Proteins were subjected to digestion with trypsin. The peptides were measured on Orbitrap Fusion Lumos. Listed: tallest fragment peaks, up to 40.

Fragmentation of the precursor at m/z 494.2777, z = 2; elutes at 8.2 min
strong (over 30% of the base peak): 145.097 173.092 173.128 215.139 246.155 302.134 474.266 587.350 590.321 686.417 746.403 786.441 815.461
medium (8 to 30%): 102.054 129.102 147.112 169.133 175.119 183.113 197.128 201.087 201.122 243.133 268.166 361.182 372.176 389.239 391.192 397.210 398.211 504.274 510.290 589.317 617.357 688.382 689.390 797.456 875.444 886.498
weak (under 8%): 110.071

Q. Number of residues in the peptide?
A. A total of 9 residues.

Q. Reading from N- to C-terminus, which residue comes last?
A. Arginine, R.

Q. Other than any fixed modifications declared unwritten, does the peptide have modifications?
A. No, none to report.

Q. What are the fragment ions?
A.
175.119: y(1) +R
246.155: y(2) +A
361.182: y(3) +D
474.266: y(4) +L
587.350: y(5) +L
686.417: y(6) +V
815.461: y(7) +E
886.498: y(8) +A
173.092: b(2) +TA
302.134: b(3) +E
797.456: y(7)-18
145.097: a(2)
201.087: int. AE
102.054: imm E

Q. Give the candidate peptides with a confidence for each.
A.
* TAEVLLDAR: near certain, 99%

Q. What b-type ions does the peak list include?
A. b2 and b3.